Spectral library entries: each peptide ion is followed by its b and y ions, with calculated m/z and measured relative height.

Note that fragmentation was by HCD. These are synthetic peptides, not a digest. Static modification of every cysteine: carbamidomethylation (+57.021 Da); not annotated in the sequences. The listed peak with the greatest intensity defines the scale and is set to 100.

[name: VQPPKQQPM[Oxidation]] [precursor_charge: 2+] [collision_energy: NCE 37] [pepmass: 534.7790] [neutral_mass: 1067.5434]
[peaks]
	166.053	10 "y1"
	228.134	48 "b2"
	263.106	49 "y2"
	372.689	8 "y6(2+)"
	391.165	3 "y3"
	421.215	56 "y7(2+)"
	519.223	2 "y4"
	647.318	6 "y5"
	744.371	36 "y6"
	806.452	1 "b7"
	841.424	100 "y7"
END

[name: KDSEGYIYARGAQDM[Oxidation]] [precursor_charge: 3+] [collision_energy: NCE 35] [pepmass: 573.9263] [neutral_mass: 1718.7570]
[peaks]
	166.053	100 "y1"
	244.129	27 "b2"
	281.080	47 "y2"
	331.161	7 "b3"
	460.204	8 "b4"
	464.203	5 "y8(2+)"
	517.225	18 "b5"
	592.291	8 "b10(2+)"
	620.801	4 "b11(2+)"
	656.320	14 "b12(2+)"
	680.289	58 "b6"
	693.298	5 "y6"
	720.349	16 "b13(2+)"
	764.336	19 "y7"
	777.863	37 "b14(2+)"
	793.373	23 "b7"
	927.399	21 "y8"
	956.436	3 "b8"
	1040.483	3 "y9"
	1311.633	5 "b12"
END

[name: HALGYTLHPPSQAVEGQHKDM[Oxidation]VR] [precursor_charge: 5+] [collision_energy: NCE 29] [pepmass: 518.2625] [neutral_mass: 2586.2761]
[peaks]
	175.119	8 "y1"
	209.103	32 "b2"
	322.187	8 "b3"
	379.209	17 "b4"
	401.205	19 "y6(2+)"
	405.536	9 "y10(3+)"
	421.223	6 "y3"
	429.215	5 "y11(3+)"
	447.235	18 "b8(2+)"
	493.745	43 "y8(2+)"
	495.761	17 "b9(2+)"
	536.250	14 "y4"
	542.272	14 "b5"
	544.288	5 "b10(2+)"
	558.267	100 "y9(2+)"
	565.614	7 "y15(3+)"
	587.804	46 "b11(2+)"
	607.801	55 "y10(2+)"
	643.320	63 "b6"
	651.833	52 "b12(2+)"
	664.345	14 "y5"
	682.678	4 "y18(3+)"
	687.352	54 "b13(2+)"
	707.349	5 "y12(2+)"
	736.886	3 "b14(2+)"
	756.404	10 "b7"
	801.404	12 "y6"
	847.918	6 "y15(2+)"
	893.463	22 "b8"
END

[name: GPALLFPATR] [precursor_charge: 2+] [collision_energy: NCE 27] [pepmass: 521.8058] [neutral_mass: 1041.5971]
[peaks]
	155.081	19 "b2"
	175.119	1 "y1"
	226.119	45 "b3"
	296.166	2 "y5(2+)"
	339.203	34 "b4"
	347.204	1 "y3"
	444.257	62 "y4"
	452.287	29 "b5"
	493.295	5 "y9(2+)"
	591.325	100 "y5"
	599.355	17 "b6"
	704.409	80 "y6"
	817.493	26 "y7"
	888.530	22 "y8"
END

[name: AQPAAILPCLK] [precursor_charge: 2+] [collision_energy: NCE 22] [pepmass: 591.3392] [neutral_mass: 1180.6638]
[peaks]
	200.103	20 "b2"
	439.230	2 "b5"
	491.791	100 "y9(2+)"
	517.280	6 "y4"
	552.314	2 "b6"
	630.364	4 "y5"
	665.398	2 "b7"
	743.448	4 "y6"
	814.486	5 "y7"
	885.523	2 "y8"
	982.575	31 "y9"
END

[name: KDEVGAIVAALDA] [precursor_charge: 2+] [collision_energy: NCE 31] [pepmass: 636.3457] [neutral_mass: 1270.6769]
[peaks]
	205.082	69 "y2"
	244.129	7 "b2"
	318.166	20 "y3"
	373.172	3 "b3"
	389.203	6 "y4"
	406.729	51 "b8(2+)"
	442.248	69 "b9(2+)"
	460.240	5 "y5"
	472.240	8 "b4"
	477.766	15 "b10(2+)"
	529.262	3 "b5"
	534.308	1 "b11(2+)"
	559.309	5 "y6"
	600.299	18 "b6"
	713.383	50 "b7"
	812.451	58 "b8"
	883.488	62 "b9"
	954.525	100 "b10"
	1067.609	21 "b11"
	1182.636	3 "b12"
END

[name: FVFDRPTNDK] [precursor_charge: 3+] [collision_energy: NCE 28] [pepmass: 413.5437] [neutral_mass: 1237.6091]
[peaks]
	147.113	18 "y1"
	247.144	6 "b2"
	262.140	4 "y2"
	365.696	13 "y6(2+)"
	423.209	7 "y7(2+)"
	496.743	100 "y8(2+)"
	546.278	28 "y9(2+)"
	574.283	4 "y5"
	730.384	2 "y6"
	845.411	4 "y7"
	992.480	3 "y8"
END

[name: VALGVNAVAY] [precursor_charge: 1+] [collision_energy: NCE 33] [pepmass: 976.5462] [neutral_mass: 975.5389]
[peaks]
	171.113	33 "b2"
	182.081	7 "y1"
	253.118	7 "y2"
	284.197	12 "b3"
	341.218	91 "b4"
	352.187	4 "y3"
	440.287	23 "b5"
	554.330	32 "b6"
	625.367	100 "b7"
	724.435	10 "b8"
	795.472	6 "b9"
END

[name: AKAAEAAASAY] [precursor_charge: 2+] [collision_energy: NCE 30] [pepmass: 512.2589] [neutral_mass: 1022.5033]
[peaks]
	182.081	100 "y1"
	253.118	32 "y2"
	307.169	5 "b7(2+)"
	340.150	6 "y3"
	342.214	4 "b4"
	342.687	6 "b8(2+)"
	386.203	8 "b9(2+)"
	471.256	8 "b5"
	482.225	3 "y5"
	542.293	19 "b6"
	613.330	24 "b7"
	684.367	25 "b8"
	771.400	24 "b9"
	842.437	19 "b10"
END

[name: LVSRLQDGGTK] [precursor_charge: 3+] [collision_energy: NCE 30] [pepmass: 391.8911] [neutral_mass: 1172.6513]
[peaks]
	147.113	15 "y1"
	213.160	6 "b2"
	248.160	6 "y2"
	305.182	3 "y3"
	362.203	23 "y4"
	437.741	2 "y8(2+)"
	456.293	1 "b4"
	477.230	10 "y5"
	481.257	100 "y9(2+)"
	530.791	58 "y10(2+)"
	605.289	1 "y6"
	718.373	4 "y7"
END

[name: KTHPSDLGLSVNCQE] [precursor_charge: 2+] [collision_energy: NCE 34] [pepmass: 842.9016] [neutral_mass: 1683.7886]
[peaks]
	148.060	48 "y1"
	230.150	11 "b2"
	276.119	48 "y2"
	367.209	100 "b3"
	418.717	11 "b8(2+)"
	436.150	63 "y3"
	475.259	15 "b9(2+)"
	518.775	33 "b10(2+)"
	550.193	26 "y4"
	625.330	22 "b12(2+)"
	666.321	44 "b6"
	705.346	30 "b13(2+)"
	769.375	44 "b14(2+)"
	779.405	56 "b7"
	836.426	37 "b8"
	949.510	74 "b9"
	1036.542	44 "b10"
	1135.611	41 "b11"
	1249.654	44 "b12"
END

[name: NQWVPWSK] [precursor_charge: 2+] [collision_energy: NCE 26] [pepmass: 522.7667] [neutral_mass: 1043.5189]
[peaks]
	147.113	3 "y1"
	234.145	6 "y2"
	243.109	45 "b2"
	420.224	4 "y3"
	429.188	20 "b3"
	465.745	3 "y7(2+)"
	517.277	100 "y4"
	528.257	7 "b4"
	616.345	36 "y5"
	802.425	70 "y6"
END

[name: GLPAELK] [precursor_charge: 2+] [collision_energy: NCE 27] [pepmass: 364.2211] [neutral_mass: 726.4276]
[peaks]
	147.113	10 "y1"
	171.113	12 "b2"
	260.197	14 "y2"
	279.168	100 "y5(2+)"
	389.239	7 "y3"
	460.277	21 "y4"
	557.329	66 "y5"
END